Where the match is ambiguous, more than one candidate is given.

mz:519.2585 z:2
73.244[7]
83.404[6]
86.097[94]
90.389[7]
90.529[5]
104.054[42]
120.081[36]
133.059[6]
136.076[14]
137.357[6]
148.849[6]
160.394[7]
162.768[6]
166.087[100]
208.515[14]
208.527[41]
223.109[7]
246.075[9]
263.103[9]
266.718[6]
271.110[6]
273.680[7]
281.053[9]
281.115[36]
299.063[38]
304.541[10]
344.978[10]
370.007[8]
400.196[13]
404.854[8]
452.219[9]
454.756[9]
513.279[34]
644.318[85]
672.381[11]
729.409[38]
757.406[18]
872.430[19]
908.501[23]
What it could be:
- GRADIMIDF [firm, 99%]
Explained intensity: 64%; Cleavages seen: 5 of 8; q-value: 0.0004; Source protein: Stromelysin-3 (MMP11, P24347); Location: 151-159; Organism: Homo sapiens; Precursor neutral mass: 1036.502 Da; Residues the ladder does not order: G1-D4
Peak identities:
* 166.087 = y1 +F
* 281.115 = y2 +D
* 400.196 = b4
* 513.279 = b5 +I
* 644.318 = b6 +M
* 757.406 = b7 +I
* 872.430 = b8 +D
* 263.103 = y2-H2O
* 729.409 = a7
* 86.097 = immonium L/I
* 104.054 = immonium M
* 120.081 = immonium F

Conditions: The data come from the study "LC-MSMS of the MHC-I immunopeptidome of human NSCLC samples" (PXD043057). Organism of origin: Homo sapiens. Sample conditions: material: lung tumor tissue; clinical group: non-small cell lung carcinoma; extract: MHC class I immunoprecipitation (W6/32), eluted peptides. No protease was added before measurement. For these measurements the instrument was orbitrap.